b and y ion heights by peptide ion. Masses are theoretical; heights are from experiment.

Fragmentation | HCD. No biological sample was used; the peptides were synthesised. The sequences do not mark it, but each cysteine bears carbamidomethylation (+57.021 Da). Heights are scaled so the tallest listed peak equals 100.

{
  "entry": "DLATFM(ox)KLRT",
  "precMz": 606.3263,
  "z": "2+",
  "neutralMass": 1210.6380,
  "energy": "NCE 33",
  "mz": [120.066, 229.118, 276.167, 300.155, 332.694, 389.251, 401.203, 406.228, 456.752, 492.271, 517.346, 546.797, 548.271, 548.813, 664.381, 811.449, 912.497, 936.486, 983.534],
  "height": [10.0, 100.0, 19.0, 41.0, 5.0, 19.0, 15.0, 18.0, 44.0, 62.0, 24.0, 15.0, 2.0, 20.0, 27.0, 43.0, 48.0, 3.0, 43.0],
  "annotation": ["y1", "b2", "y2", "b3", "y5++", "y3", "b4", "y6++", "y7++", "y8++", "y4", "b9++", "b5", "y9++", "y5", "y6", "y7", "b8", "y8"]
}

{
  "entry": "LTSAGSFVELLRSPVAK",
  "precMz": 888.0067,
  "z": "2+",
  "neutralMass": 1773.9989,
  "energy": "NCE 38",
  "mz": [147.113, 215.139, 218.150, 414.271, 430.230, 501.303, 629.880, 657.404, 701.906, 770.488, 780.941, 831.465, 883.572, 1012.615, 1111.683, 1258.752, 1274.710, 1345.784, 1402.805, 1473.842, 1560.874],
  "height": [36.0, 37.0, 55.0, 27.0, 4.0, 24.0, 5.0, 40.0, 5.0, 42.0, 4.0, 15.0, 59.0, 100.0, 87.0, 52.0, 19.0, 39.0, 63.0, 15.0, 26.0],
  "annotation": ["y1", "b2", "y2", "y4", "b5", "y5", "y11++", "y6", "y13++", "y7", "y15++", "y16++", "y8", "y9", "y10", "y11", "b12", "y12", "y13", "y14", "y15"]
}

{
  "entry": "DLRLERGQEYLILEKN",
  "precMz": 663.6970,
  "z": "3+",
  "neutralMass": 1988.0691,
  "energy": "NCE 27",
  "mz": [133.061, 261.156, 390.198, 503.282, 549.289, 630.820, 687.362, 743.904, 800.446, 864.968, 929.015],
  "height": [3.5, 15.8, 5.3, 3.5, 3.5, 3.5, 15.8, 42.1, 47.4, 100.0, 5.3],
  "annotation": ["y1", "y2", "y3", "y4", "b9++", "b10++", "b11++", "b12++", "b13++", "b14++", "b15++"]
}

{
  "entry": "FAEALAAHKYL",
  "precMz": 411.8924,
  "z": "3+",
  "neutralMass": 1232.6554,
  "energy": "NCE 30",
  "mz": [132.102, 219.113, 295.165, 316.182, 351.700, 408.242, 423.260, 443.761, 508.282, 543.801, 560.319, 631.356, 702.393, 815.477, 886.515],
  "height": [57.0, 58.0, 40.0, 16.0, 34.0, 100.0, 44.0, 44.0, 27.0, 28.0, 49.0, 43.0, 82.0, 34.0, 40.0],
  "annotation": ["y1", "b2", "y2", "y5++", "y6++", "y7++", "y3", "y8++", "y9++", "y10++", "y4", "y5", "y6", "y7", "y8"]
}